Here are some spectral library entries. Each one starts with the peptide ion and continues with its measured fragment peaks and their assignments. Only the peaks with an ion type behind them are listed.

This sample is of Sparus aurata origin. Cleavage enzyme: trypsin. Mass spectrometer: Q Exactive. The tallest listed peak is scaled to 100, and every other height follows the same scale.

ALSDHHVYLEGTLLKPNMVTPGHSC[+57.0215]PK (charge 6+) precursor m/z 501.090
212.102 [46] [int(PN)]
215.138 [11] [int(TL)]
226.154 [18] [y2-H2O]
242.185 [13] [int(LK)]
244.164 [31] [y2]
314.645 [25] [y5^2]
343.140 [25] [int(PNM)]
380.688 [12] [b7^2]
391.682 [64] [y7^2]
404.193 [15] [y3]
442.207 [43] [y8^2]
462.220 [28] [b8^2]
477.181 [23] [int(SDHH)]
491.225 [30] [y4]
518.760 [17] [b9^2]
583.283 [13] [b10^2]
628.282 [15] [y5]
661.301 [23] [b6]
662.807 [25] [y12^2]
685.306 [27] [y6]
760.369 [31] [b7]
782.357 [100] [y7]
883.405 [36] [y8]
923.433 [21] [b8]
982.475 [14] [y9]
Reliability: 0.99